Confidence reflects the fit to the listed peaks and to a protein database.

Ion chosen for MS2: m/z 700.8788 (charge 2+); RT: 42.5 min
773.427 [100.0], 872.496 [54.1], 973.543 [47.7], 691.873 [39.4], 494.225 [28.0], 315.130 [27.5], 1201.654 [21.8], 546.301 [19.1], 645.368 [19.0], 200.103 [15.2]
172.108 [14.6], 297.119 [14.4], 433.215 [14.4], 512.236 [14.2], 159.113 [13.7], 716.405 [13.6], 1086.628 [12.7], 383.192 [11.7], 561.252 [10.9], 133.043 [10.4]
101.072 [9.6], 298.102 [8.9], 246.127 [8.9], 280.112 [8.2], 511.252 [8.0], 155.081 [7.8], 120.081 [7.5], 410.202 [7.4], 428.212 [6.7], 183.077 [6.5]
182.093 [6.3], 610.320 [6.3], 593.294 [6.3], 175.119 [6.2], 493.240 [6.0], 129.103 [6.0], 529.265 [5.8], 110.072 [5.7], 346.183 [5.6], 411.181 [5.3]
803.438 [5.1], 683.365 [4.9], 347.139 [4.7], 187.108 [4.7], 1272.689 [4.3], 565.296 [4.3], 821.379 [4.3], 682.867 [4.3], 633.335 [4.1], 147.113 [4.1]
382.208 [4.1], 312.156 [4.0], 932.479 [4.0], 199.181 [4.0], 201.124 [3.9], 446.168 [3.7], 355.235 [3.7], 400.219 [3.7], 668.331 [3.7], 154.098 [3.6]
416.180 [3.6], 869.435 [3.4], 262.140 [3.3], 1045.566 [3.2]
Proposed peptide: QADLTVGAVLSGNR
Estimated probability: 0.99
Modifications: none
Theoretical neutral mass: 1399.7419 Da
Precursor error: +0.8 ppm
Explained intensity: 71%
Cleavages seen: 12 of 13
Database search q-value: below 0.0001
Species: Photorhabdus laumondii
Residues the ladder does not order: G12-N13
Explained peaks: a1 at 101.072 | a2 at 172.108 | y1 at 175.119 | b2-H2O at 182.093 | b2-NH3 at 183.077 | b2 at 200.103 | internal TV at 201.124 | b3-H2O at 297.119 | b3-NH3 at 298.102 | b3 at 315.130 | y3 at 346.183 | a4 at 400.219 | b4-H2O at 410.202 | b4 at 428.212 | y4 at 433.215 | b5-H2O at 511.252 | b5-NH3 at 512.236 | b5 at 529.265 | y5 at 546.301 | b6-H2O at 610.320 | y6 at 645.368 | b7-NH3 at 668.331 | parent-H2O(2+) at 691.873 | y7 at 716.405 | y8 at 773.427 | y9 at 872.496 | y10 at 973.543 | y11 at 1086.628 | y12 at 1201.654 | y13 at 1272.689
Further peaks fit a co-eluting peptide: IIQLEGIAGTSAAR, 2+, precursor 700.40. Ions: b3 at 355.235 | y7 at 633.335 | y9 at 803.438 | y10 at 932.479 | y11 at 1045.566

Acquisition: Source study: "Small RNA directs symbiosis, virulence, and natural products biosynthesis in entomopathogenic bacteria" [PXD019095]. Sample source (organism): Photorhabdus laumondii. Digest: trypsin. The mass spectrometer used for acquisition was Q Exactive.